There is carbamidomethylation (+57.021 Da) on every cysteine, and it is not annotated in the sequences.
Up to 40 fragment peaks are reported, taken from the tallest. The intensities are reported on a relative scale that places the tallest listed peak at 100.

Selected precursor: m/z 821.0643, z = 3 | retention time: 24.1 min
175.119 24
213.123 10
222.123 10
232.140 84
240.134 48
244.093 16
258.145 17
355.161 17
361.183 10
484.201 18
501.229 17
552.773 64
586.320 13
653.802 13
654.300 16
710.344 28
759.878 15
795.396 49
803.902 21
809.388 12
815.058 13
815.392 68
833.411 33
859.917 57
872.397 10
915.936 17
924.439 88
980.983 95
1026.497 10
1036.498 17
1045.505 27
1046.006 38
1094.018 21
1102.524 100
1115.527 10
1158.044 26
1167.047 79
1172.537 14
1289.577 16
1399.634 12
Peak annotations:
- y1, 175.119
- y2, 232.140
- b2-H2O, 240.134
- internal EN, 244.093
- b2, 258.145
- b3-NH3, 355.161
- y3, 361.183
- b4-NH3, 484.201
- b4, 501.229
- y10++, 552.773
- y12++, 653.802
- y12++ M+1, 654.300
- y13++, 710.344
- y14++, 759.878
- y15++, 795.396
- prec-H2O+++, 815.058
- prec-NH3+++, 815.392
- y8, 833.411
- y16++, 859.917
- b7, 872.397
- y17++, 924.439
- y18++, 980.983
- y19-H2O++, 1036.498
- y19++, 1045.505
- y19++ M+1, 1046.006
- y20-NH3++, 1094.018
- y20++, 1102.524
- b20++, 1115.527
- y21-H2O++, 1158.044
- y21++, 1167.047
- y12-NH3, 1289.577
Best match: KENELEEAVLSDRDNSATVEGR
Estimated confidence: almost certain
PTMs: none
Formula: C99H165N31O42
Monoisotopic mass: 2460.1728 Da
Precursor mass error: -0.7 ppm
Intensity explained: 91%
Precursor neutral mass: 2460.171 Da

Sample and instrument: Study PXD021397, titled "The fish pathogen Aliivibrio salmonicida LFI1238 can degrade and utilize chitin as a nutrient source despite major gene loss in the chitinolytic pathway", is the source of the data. The sample comes from Aliivibrio salmonicida LFI1238. Experimental condition: strain: LFI1238; medium: minimal medium with 1% beta-chitin as sole carbon source; time: mid-exponential phase. The protease used was trypsin. Acquisition: HCD on Q Exactive.